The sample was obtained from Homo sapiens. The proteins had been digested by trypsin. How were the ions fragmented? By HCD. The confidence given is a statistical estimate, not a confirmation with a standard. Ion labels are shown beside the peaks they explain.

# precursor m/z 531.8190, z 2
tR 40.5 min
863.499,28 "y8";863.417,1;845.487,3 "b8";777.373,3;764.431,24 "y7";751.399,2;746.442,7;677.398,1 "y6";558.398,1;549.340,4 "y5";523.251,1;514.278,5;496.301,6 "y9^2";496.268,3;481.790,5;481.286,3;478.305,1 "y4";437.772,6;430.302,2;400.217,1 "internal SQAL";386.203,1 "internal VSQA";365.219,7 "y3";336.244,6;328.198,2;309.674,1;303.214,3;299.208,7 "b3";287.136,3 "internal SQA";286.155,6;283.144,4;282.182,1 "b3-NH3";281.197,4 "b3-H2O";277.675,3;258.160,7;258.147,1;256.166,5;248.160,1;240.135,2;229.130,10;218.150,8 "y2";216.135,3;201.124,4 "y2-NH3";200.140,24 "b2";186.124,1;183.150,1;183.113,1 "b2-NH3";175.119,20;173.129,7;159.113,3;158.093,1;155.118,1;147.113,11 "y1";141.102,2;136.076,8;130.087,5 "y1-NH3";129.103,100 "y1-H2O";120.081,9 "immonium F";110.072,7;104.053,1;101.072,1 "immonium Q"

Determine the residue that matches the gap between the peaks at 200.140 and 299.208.
Observed 99.068, residue mass 99.068, matched to valine (V).

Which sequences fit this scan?
  AKVSQALFAK - 99%

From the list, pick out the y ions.
y1, y2, y3, y4, y5, y6, y7, y8 and y9.

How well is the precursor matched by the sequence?
The m/z calculates to 531.8189, so the error is +0.1 ppm.

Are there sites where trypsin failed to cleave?
The sequence shows 1: after K2.